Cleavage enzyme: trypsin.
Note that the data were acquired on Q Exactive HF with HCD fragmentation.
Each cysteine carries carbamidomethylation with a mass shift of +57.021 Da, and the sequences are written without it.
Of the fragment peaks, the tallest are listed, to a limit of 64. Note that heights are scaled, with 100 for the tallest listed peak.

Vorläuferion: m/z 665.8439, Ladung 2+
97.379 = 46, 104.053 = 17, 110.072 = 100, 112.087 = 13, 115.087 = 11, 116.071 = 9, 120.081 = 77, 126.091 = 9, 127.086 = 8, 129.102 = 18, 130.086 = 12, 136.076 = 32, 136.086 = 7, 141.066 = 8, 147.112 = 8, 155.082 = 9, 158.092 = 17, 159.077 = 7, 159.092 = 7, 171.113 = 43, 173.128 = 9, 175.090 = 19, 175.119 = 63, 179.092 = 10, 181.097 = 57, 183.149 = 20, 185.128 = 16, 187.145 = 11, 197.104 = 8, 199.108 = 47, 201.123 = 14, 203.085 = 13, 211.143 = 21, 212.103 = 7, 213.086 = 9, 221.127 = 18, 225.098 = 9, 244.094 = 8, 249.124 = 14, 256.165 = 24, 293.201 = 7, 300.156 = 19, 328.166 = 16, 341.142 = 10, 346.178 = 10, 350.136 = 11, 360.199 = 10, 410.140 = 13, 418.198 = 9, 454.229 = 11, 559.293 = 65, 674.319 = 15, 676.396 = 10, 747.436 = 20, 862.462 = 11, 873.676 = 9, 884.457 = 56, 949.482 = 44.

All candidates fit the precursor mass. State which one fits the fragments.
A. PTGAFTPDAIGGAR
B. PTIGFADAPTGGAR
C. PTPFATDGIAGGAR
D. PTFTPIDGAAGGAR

(D)
b and y ions with a match: 3 for A, 3 for B, 3 for C and 7 for D.

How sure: 0.99
Peak annotations:
- R-NH3 immonium, 112.087
- F immonium, 120.081
- y1-NH3, 158.092
- a2, 171.113
- y1, 175.119
- b2-H2O, 181.097
- b2, 199.108
- internal DGA, 244.094
- b3-H2O, 328.166
- b3, 346.178
- y4, 360.199
- internal PIDGA, 454.229
- y7, 559.293
- y8, 674.319
- y10, 884.457